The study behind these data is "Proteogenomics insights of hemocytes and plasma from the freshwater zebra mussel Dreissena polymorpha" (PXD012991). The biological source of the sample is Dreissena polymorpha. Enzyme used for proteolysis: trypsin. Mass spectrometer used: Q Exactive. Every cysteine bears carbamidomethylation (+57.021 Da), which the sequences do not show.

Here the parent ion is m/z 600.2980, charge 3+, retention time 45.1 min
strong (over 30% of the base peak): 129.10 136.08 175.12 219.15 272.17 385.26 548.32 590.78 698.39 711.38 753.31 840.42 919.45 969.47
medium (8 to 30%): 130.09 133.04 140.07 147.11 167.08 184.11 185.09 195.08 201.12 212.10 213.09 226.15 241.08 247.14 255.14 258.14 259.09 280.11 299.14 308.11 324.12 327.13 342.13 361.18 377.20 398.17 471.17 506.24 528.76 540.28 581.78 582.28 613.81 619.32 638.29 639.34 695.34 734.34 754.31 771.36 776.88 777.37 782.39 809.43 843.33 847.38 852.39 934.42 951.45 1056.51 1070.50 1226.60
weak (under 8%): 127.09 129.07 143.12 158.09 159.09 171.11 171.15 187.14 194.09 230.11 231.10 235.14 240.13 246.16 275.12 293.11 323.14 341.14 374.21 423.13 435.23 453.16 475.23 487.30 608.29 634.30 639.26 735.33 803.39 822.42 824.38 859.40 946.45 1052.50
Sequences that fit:
  FVYYAVHHYIETEK [99%]
Modifications: none; Calculated monoisotopic mass: 1797.8726 Da; Precursor mass error: -0.3 ppm; Intensity explained: 34%; Cleavages seen: 10 of 13; Neutral mass: 1797.872 Da
What each peak is: 136.08 immonium Y; 219.15 a2; 129.10 y1-18; 590.78 b9(2+); 919.45 y7; 147.11 y1; 1056.51 y8; 398.17 internal YYA; 782.39 y6; 247.14 b2; 777.37 y12(2+) 13C; 130.09 y1-17; 776.88 y12(2+); 695.34 y11(2+); 377.20 y3; 613.81 y10(2+); 582.28 b9-18(2+) 13C; 506.24 y4; 528.76 y8(2+); 258.14 y2-18; 581.78 b9-18(2+); 1226.60 y10
Probably co-isolated: CFDKYEMQPNLQAR (3+, m/z 600.61): 175.12 y1; 246.16 y2; 308.11 b2; 374.21 y3; 423.13 b3; 487.30 y4; 698.39 y6; 843.33 b6